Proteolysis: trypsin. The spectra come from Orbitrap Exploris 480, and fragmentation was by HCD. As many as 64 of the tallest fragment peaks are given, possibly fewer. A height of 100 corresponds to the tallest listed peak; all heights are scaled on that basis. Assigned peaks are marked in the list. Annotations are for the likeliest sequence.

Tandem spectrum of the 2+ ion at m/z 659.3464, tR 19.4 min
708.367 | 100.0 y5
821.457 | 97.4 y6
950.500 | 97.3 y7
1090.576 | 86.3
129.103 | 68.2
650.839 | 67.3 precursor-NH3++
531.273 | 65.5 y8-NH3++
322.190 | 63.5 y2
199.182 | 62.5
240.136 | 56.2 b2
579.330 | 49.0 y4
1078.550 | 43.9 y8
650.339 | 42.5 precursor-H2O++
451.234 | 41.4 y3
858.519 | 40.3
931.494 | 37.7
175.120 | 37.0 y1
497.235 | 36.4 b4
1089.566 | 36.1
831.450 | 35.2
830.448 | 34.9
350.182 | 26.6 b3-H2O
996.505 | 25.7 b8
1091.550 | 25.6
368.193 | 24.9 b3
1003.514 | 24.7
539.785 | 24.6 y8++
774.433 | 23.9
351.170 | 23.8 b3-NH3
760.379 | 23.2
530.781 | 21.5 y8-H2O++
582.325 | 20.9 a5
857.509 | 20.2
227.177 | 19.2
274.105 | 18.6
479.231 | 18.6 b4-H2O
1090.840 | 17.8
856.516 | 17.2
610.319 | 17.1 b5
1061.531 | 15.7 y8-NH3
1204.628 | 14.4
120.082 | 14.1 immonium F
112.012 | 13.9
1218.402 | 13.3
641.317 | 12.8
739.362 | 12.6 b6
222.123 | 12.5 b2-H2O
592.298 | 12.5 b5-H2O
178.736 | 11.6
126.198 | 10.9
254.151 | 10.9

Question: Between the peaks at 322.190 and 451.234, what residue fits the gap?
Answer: Gap 129.044: glutamate (E), residue mass 129.043.

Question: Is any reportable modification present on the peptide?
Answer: Yes; cyclisation to pyroglutamate on the N-terminus.

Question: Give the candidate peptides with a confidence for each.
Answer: [-17.0265]-QKQELEKEFR
How sure: confident

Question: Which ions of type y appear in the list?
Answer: y1, y2, y3, y4, y5, y6, y7 and y8.

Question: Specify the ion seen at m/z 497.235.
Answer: The signal at m/z 497.235 corresponds to b4, namely the first 4 residues (QKQE), charge 1+.